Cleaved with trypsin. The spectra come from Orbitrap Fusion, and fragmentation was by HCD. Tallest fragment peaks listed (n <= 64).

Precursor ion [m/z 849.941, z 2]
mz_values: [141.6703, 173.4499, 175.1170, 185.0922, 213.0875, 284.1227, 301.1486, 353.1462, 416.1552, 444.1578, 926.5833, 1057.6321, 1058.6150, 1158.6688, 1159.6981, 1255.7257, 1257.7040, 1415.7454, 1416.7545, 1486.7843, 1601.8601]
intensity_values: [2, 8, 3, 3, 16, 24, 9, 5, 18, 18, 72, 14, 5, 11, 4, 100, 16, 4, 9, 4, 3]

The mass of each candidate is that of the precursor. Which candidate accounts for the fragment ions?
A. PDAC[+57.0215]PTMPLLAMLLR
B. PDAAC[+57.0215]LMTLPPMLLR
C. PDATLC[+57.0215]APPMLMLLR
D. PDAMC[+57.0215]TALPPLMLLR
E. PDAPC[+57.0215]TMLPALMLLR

A, namely PDAC[+57.0215]PTMPLLAMLLR. Matches among the b and y ions: 10 for A, 5 for B, 5 for C, 5 for D and 8 for E.

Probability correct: 0.99
Ions assigned:
175.1170: y_1+
926.5833: y_8+
1057.6321: y_9+
1158.6688: y_10+
1255.7257: y_11+
1415.7454: y_12+
1486.7843: y_13+
213.0875: b_2+
284.1227: b_3+
444.1578: b_4+
185.0922: a_2+
416.1552: a_4+